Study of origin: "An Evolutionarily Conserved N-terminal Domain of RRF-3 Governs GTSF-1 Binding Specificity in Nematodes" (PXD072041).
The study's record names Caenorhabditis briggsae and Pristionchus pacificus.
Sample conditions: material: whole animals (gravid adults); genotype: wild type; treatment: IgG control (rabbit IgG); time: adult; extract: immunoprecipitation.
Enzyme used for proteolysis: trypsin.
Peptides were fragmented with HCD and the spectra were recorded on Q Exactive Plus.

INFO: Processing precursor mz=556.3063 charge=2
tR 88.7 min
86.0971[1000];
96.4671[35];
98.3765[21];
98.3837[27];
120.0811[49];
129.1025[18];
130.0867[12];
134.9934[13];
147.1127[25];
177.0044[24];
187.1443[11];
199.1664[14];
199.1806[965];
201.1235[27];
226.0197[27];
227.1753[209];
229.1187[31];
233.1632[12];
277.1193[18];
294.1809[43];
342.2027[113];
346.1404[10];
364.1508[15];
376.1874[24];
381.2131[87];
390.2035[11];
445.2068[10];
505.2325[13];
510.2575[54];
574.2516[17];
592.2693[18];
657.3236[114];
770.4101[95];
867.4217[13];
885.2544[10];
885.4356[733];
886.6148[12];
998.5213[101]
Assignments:
147.1127 → y1 +K
294.1809 → y2 +F
381.2131 → y3 +S
510.2575 → y4 +E
657.3236 → y5 +F
770.4101 → y6 +L
885.4356 → y7 +D
998.5213 → y8 +I
227.1753 → b2 +LI
342.2027 → b3 +D
129.1025 → y1-H2O
130.0867 → y1-NH3
867.4217 → y7-H2O
199.1806 → a2
201.1235 → ID-CO internal
229.1187 → ID internal
277.1193 → FE internal
346.1404 → FES-H2O internal
364.1508 → FES internal
376.1874 → DLF internal
390.2035 → LFE internal
505.2325 → DLFE internal
86.0971 → L/I immonium
120.0811 → F immonium
Leading candidate: LIDLFESFK
Certainty: 99%
Modified residues: none
Calculated mass: 1110.5961 Da
Backbone bonds with an ion: 8 of 8
Source protein: Clathrin heavy chain (WBGene00272192, A0A2A6BAN3)
Position in protein: 698-706
Taxon: Pristionchus pacificus
Order not fixed by the main ion series: none